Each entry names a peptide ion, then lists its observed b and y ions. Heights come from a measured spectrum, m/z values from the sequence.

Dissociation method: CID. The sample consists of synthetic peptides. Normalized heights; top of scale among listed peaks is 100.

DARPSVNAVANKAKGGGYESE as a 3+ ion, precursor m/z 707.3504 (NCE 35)
235.092	11	y2
264.132	1	b5++
343.172	12	b3
364.135	2	y3
370.688	9	b7++
406.206	62	b8++
440.225	2	b4
449.201	1	y9++
455.741	24	b9++
491.259	14	b10++
513.249	9	y10++
527.198	4	y4
527.257	4	b5
548.281	3	b11++
570.270	8	y11++
584.220	2	y5
605.789	16	y12++
612.328	5	b12++
626.326	17	b6
641.241	3	y6
647.847	33	b13++
655.323	6	y13++
698.263	13	y7
711.894	4	b14++
740.369	32	b7
740.405	32	b15++
747.863	2	y15++
797.397	17	y16++
797.426	17	b17++
811.406	71	b8
826.358	19	y8
840.913	2	y17++
878.958	54	b18++
889.439	22	y18++
897.395	60	y9
910.474	58	b9
943.479	100	b19++
967.490	1	y19++
981.511	31	b10
986.995	21	b20++
1003.008	1	y20++
1025.490	8	y10
1095.554	18	b11
1139.533	15	y11
1210.570	20	y12
1223.649	3	b12
1294.686	2	b13
1309.638	1	y13
1380.675	1	y14
1422.781	1	b14
1494.718	1	y15

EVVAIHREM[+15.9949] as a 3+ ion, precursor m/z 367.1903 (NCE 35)
166.053	1	y1
226.102	1	y3++
229.118	1	b2
294.632	4	y4++
295.096	4	y2
325.187	1	b6++
351.174	12	y5++
386.692	100	y6++
399.224	1	b4
436.226	27	y7++
451.197	1	y3
467.759	1	b8++
485.761	2	y8++
512.308	1	b5
588.256	1	y4
701.340	1	y5
772.377	1	y6

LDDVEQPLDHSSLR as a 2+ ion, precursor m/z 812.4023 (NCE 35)
229.118	1	b2
288.203	2	y2
344.145	15	b3
375.235	5	y3
414.222	1	y7++
443.214	5	b4
462.267	7	y4
462.749	5	y8++
572.256	10	b5
591.299	5	y10++
599.326	30	y5
625.288	1	b11++
640.833	23	y11++
668.804	1	b12++
698.347	39	y12++
700.315	11	b6
714.353	15	y6
725.346	2	b13++
755.860	4	y13++
797.368	5	b7
827.437	3	y7
910.452	2	b8
924.490	100	y8
1025.479	5	b9
1052.548	15	y9
1162.537	7	b10
1181.591	20	y10
1249.570	5	b11
1280.659	2	y11
1336.602	1	b12
1395.686	2	y12
1449.686	4	b13

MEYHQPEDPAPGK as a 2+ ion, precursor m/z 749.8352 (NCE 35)
261.090	1	b2
301.187	38	y3
372.224	2	y4
393.666	1	b6++
424.154	1	b3
458.187	1	b7++
469.277	70	y5
538.262	6	y10++
561.213	11	b4
564.227	1	b9++
584.304	4	y6
599.745	2	b10++
619.794	26	y11++
648.272	1	b11++
689.271	54	b5
713.346	2	y7
786.324	1	b6
810.399	55	y8
915.367	5	b7
938.458	9	y9
1030.393	100	b8
1075.517	5	y10
1127.446	1	b9
1198.483	22	b10
1238.580	2	y11
1295.536	1	b11
1352.558	1	b12

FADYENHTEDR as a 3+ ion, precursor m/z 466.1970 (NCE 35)
175.119	2	y1
210.098	1	y3++
219.113	18	b2
290.146	3	y2
329.151	1	y5++
334.140	5	b3
386.173	6	y6++
419.188	1	y3
439.177	1	b7++
450.694	4	y7++
489.701	1	b8++
497.203	1	b4
520.236	2	y4
532.226	13	y8++
554.223	1	b9++
589.739	100	y9++
611.736	1	b10++
625.258	41	y10++
626.246	9	b5
657.295	1	y5
740.289	1	b6
771.338	1	y6
877.348	1	b7
900.381	1	y7

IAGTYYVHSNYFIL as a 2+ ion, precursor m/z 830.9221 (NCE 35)
242.150	1	b3
245.186	3	y2
343.198	1	b4
392.254	2	y3
447.229	1	y7++
453.229	1	b8++
506.261	1	b5
555.318	2	y4
578.295	2	y9++
635.299	12	b11++
669.324	3	b6
669.361	3	y5
708.833	97	b12++
710.351	4	y11++
738.862	4	y12++
756.393	66	y6
765.375	100	b13++
768.393	4	b7
774.380	5	y13++
893.452	7	y7
905.452	3	b8
992.484	5	b9
992.520	5	y8
1106.526	4	b10
1155.583	6	y9
1269.590	17	b11
1318.647	4	y10
1416.658	28	b12
1419.694	1	y11
1476.716	1	y12
1529.742	1	b13
1547.753	1	y13

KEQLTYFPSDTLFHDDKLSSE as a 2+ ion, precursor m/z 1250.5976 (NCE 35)
386.203	2	b3
435.209	1	y4
499.287	7	b4
563.304	21	y5
595.788	1	y10++
600.335	12	b5
605.293	1	b10++
646.312	4	y11++
678.330	32	y6
712.359	1	b12++
747.341	9	y13++
763.398	33	b6
785.893	1	b13++
793.357	15	y7
795.868	4	y14++
854.422	2	b14++
869.402	4	y15++
910.467	72	b7
930.416	41	y8
969.449	11	b16++
1007.520	6	b8
1077.485	32	y9
1094.552	6	b9
1186.550	39	y20++
1190.569	9	y10
1209.579	55	b10
1291.616	48	y11
1310.626	5	b11
1406.643	10	y12
1423.710	14	b12
1493.675	7	y13
1570.779	15	b13
1590.728	100	y14
1707.838	8	b14
1737.797	33	y15
1822.865	13	b15
1900.860	9	y16
1937.892	9	b16

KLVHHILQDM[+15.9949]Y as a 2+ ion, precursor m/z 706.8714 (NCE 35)
242.186	1	b2
308.190	1	b5++
329.117	34	y2
341.255	13	b3
364.732	1	b6++
421.274	2	b7++
444.144	33	y3
468.218	1	y7++
478.314	46	b4
485.303	13	b8++
542.817	43	b9++
572.202	32	y4
586.282	6	y9++
615.373	37	b5
616.334	100	b10++
642.824	13	y10++
685.286	61	y5
728.457	78	b6
798.370	22	y6
841.541	92	b7
935.429	55	y7
969.599	85	b8
1072.488	42	y8
1084.626	79	b9
1171.556	14	y9
1231.662	1	b10
1284.641	9	y10

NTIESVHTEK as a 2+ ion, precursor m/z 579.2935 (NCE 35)
216.098	19	b2
276.155	4	y2
307.169	1	y5++
329.182	15	b3
350.685	1	y6++
377.203	21	y3
391.196	1	b7++
415.206	1	y7++
458.225	8	b4
471.748	43	y8++
506.241	5	b9++
514.262	25	y4
522.272	21	y9++
545.257	3	b5
613.330	12	y5
644.325	3	b6
700.362	44	y6
781.384	14	b7
829.405	100	y7
882.432	5	b8
942.489	58	y8
1011.474	8	b9
1043.537	1	y9

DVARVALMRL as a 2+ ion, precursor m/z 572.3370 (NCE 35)
215.103	5	b2
271.158	6	b5++
286.140	1	b3
288.203	3	y2
302.186	1	y5++
363.219	1	b7++
419.243	3	y3
428.739	2	b8++
429.771	2	y7++
442.241	9	b4
465.289	4	y8++
506.790	54	b9++
514.823	100	y9++
532.328	6	y4
541.309	8	b5
603.365	8	y5
612.346	5	b6
702.433	11	y6
725.430	9	b7
856.471	10	b8
858.534	1	y7
929.571	2	y8
1012.572	2	b9
1028.640	1	y9